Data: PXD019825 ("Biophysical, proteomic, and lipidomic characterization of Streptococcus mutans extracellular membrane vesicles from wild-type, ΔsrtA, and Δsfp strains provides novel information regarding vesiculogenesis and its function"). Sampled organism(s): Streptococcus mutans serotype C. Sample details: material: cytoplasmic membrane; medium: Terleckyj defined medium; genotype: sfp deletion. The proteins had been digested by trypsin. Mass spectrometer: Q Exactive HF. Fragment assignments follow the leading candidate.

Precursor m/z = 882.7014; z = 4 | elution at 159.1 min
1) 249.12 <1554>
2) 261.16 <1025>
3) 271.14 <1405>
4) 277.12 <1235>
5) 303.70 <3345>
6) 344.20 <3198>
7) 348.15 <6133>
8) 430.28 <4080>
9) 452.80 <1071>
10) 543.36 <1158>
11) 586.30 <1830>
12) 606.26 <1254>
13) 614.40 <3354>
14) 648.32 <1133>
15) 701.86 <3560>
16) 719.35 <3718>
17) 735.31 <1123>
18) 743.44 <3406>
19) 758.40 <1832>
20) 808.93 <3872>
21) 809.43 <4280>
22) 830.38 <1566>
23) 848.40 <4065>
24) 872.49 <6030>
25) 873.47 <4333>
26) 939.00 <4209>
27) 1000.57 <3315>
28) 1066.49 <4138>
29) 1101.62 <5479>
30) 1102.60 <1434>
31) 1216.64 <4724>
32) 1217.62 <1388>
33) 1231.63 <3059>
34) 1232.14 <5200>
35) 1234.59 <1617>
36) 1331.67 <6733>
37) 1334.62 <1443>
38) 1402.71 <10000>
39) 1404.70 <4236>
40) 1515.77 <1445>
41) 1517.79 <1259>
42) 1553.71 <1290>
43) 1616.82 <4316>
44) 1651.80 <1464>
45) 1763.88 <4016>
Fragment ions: 430.28 y4; 543.36 y5; 614.40 y6; 743.44 y7; 872.49 y8; 1000.57 y9; 1101.62 y10; 1216.64 y11; 1331.67 y12; 1402.71 y13; 701.86 y13++; 1515.77 y14; 758.40 y14++; 1616.82 y15; 808.93 y15++; 1763.88 y16; 939.00 y17++; 1231.63 y23++; 348.15 b3; 1066.49 b9; 1234.59 b11; 1651.80 b15; 873.47 y16-H2O++; 249.12 int(FT); 261.16 int(IF); 271.14 int(GNV); 277.12 int(FE); 809.43 y15++ M+1; 1232.14 y23++ M+1
Suggested sequence: AFEASYFHLPAFGNVIFTIADDTKEEALALAR
How sure: high
Modifications: none
Calculated mass: 3526.7773 Da
Organism: Streptococcus mutans
Stretches of unproven order: A1-E3, A4-L9, P10-A11, F12-V15, A29-R32